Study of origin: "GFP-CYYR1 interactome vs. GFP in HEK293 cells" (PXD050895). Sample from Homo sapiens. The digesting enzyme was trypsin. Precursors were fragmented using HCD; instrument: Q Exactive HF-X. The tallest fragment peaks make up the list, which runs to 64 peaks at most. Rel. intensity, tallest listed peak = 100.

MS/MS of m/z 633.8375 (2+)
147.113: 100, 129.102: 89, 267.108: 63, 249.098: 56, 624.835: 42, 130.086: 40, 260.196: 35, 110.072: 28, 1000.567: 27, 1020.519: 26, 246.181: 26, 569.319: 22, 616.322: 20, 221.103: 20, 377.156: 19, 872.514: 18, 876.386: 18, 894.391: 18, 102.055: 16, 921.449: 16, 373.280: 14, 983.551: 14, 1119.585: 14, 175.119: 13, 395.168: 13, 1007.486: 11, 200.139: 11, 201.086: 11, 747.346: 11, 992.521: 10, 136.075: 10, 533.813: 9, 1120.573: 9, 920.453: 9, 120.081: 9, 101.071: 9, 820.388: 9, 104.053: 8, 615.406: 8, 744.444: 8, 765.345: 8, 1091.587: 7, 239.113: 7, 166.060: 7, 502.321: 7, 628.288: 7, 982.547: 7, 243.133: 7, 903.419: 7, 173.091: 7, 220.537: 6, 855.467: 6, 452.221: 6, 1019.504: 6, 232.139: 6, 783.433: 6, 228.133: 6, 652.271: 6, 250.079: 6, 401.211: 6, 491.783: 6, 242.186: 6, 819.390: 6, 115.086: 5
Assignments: y1 +K = 147.11, y2 +L = 260.20, y3 +I = 373.28, y4 +E = 502.32, y5 +L = 615.41, y6 +E = 744.44, y7 +Q = 872.51, y8 +Q = 1000.57, y9^2+ +H = 569.32, b2 +EH = 267.11, b3 +Q = 395.17, b5 +QE = 652.27, b6 +L = 765.35, b7 +E = 894.39, b8 +I = 1007.49, b9 +L = 1120.57, y1-H2O = 129.10, y1-NH3 = 130.09, y2-H2O = 242.19, y7-NH3 = 855.47, y8-H2O = 982.55, y8-NH3 = 983.55, y8-H2O^2+ = 491.78, b2-H2O = 249.10, b3-H2O = 377.16, b6-H2O = 747.35, b7-H2O = 876.39, a1 = 102.06, a2 = 239.11, prec-H2O^2+ = 624.84, int EL = 243.13, imm Q = 101.07, imm H = 110.07
Candidate: EHQQELEILK (confidence 99%)
Molecular formula: C55H91N15O19 | Monoisotopic mass: 1265.6616 Da | Intensity explained: 71% | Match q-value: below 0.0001 | Protein: Golgin subfamily A member 4 (GOLGA4, Q13439) | Location: 1959-1968 | Organism: Homo sapiens